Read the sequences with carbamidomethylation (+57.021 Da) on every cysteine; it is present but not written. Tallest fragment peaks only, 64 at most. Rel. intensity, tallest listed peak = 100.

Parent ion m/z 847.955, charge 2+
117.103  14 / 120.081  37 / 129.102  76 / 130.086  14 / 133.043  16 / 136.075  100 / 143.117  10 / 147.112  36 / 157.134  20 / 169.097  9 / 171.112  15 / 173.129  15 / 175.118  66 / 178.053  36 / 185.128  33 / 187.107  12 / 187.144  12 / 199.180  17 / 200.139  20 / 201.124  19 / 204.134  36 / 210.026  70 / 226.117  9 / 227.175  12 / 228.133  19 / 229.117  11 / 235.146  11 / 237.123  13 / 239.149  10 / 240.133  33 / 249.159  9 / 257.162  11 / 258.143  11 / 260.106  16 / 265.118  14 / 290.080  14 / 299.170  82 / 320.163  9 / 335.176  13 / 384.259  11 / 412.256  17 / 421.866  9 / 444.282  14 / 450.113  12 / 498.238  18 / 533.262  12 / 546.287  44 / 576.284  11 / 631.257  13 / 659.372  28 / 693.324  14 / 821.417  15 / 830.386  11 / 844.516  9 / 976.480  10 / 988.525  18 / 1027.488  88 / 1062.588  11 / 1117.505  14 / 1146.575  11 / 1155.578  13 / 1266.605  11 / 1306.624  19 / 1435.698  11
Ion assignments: 120.081 (imm. F), 129.102 (y1-18), 130.086 (y1-17), 136.075 (imm. Y), 147.112 (y1), 157.134 (a2), 185.128 (b2), 187.107 (y2-17), 204.134 (y2), 299.170 (b3), 335.176 (y3), 384.259 (a4), 412.256 (b4), 498.238 (y4), 693.324 (int PGFVEY), 1027.488 (y9), 1155.578 (y10), 1266.605 (y11-17)
Likeliest peptide: AINIQKPGFVEYMGK
Conf.: weak, 50%
Alternatives: ALNIQKPGFVEYMGK (weak, 50%)
Precursor neutral mass: 1693.895 Da

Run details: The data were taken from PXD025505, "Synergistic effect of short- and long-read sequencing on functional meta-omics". Sample details: organism: human gut metagenome; material: feces; clinical group: healthy; extract: protein fraction from sequential DNA/RNA/protein extraction, in-gel tryptic digest. Digest: trypsin. What were the spectra measured on? Q Exactive HF.